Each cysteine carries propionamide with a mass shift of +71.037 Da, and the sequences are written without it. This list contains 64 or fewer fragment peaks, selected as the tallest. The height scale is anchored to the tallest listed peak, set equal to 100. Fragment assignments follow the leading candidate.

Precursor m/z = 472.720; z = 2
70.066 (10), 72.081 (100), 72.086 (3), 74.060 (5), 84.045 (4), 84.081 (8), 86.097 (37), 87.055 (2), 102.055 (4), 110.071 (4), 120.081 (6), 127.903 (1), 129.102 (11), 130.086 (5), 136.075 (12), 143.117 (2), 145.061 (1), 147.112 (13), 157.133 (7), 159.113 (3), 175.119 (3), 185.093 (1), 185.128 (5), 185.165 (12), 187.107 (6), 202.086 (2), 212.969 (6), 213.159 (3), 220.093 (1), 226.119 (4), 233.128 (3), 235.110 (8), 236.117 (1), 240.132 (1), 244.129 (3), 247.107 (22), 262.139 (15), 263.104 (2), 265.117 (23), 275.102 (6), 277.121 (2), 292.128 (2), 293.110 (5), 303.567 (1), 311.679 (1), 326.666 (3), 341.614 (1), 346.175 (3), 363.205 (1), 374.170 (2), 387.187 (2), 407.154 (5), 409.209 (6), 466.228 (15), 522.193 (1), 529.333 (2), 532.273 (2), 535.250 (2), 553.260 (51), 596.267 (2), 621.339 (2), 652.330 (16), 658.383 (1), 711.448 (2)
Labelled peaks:
V immonium 72.08
y(5) 553.26
a(2) 265.12
y(6) 652.33
y(4) 466.23
y(2) 262.14
y(1) 147.11
Y immonium 136.08
y(1)-H2O 129.10
K-NH3 immonium 84.08
internal VS 187.11
b(2)-H2O 275.10
y(3) 409.21
F immonium 120.08
b(2) 293.11
internal SGFD 407.15
y(1)-NH3 130.09
a(1) 102.06
E-H2O immonium 84.05
y(2)-H2O 244.13
internal VS-CO 159.11
y(6)^2 326.67
internal SGF 292.13
internal FD 263.10
y(5)-H2O 535.25
b(3)-H2O 374.17
internal SG 145.06
Candidate sequences:
1) EYVSGFDK - secure, 99%
Calculated mass: 943.4287 Da | Intensity explained: 66% | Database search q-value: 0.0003 | Protein match: Ectonucleotide pyrophosphatase/phosphodiesterase family member 3 (ENPP3, P15396) | Location: 628-635 | Protein's organism: Bos taurus | Neutral mass: 943.425 Da

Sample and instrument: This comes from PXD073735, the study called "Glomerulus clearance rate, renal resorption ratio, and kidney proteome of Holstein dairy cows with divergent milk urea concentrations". Taxon: Bos taurus. The peptides result from digestion with trypsin. Tandem mass spectra were obtained on Q Exactive HF.